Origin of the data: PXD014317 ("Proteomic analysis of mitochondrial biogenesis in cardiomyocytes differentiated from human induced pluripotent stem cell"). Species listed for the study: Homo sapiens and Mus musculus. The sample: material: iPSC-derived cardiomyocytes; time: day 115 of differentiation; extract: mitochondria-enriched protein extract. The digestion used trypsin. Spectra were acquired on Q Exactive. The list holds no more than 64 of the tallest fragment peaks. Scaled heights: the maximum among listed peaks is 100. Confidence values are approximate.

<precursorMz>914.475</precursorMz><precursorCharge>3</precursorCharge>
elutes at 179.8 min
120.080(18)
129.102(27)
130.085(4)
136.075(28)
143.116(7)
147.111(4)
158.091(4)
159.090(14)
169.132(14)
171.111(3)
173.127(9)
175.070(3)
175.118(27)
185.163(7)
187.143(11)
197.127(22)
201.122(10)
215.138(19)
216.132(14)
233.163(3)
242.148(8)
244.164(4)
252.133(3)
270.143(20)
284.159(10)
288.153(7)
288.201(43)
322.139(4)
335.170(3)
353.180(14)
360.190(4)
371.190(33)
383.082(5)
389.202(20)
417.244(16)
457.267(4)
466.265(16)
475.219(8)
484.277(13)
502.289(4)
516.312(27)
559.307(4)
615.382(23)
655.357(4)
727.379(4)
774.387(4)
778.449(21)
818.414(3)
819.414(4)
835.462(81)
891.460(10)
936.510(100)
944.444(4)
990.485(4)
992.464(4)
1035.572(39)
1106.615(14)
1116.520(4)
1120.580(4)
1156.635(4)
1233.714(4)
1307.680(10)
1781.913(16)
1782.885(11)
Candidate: SSITLGWSKPVYDGGSAVTGYVVEIR (firm, 99%)
Elemental formula: C124H193N31O39
Monoisotopic mass: 2740.4072 Da
Bond coverage: 18 of 25
Order not fixed by the main ion series: W7-K9, P10-V11, Y12-D13, G14-S16
What each peak is: imm. Y = 136.08 | int LG-CO = 143.12 | y1-NH3 = 158.09 | imm. W = 159.09 | int PV-CO = 169.13 | int LG = 171.11 | int SI-CO = 173.13 | b2 = 175.07 | y1 = 175.12 | int IT-CO = 187.14 | int PV = 197.13 | int SI = 201.12 | int IT = 215.14 | int SK = 216.13 | b3-H2O = 270.14 | b3 = 288.15 | y2 = 288.20 | int TGY = 322.14 | int PVY = 360.19 | b4-H2O = 371.19 | b4 = 389.20 | y3 = 417.24 | int PVYD = 475.22 | b5-H2O = 484.28 | b5 = 502.29 | y4 = 516.31 | b6 = 559.31 | y5 = 615.38 | b7-H2O = 727.38 | y6 = 778.45 | b16^2 = 818.41 | y7 = 835.46 | y17^2 = 891.46 | y8 = 936.51 | y9 = 1035.57 | y10 = 1106.62 | y21^2 = 1120.58 | b11 = 1156.64 | y13 = 1307.68 | y17 = 1781.91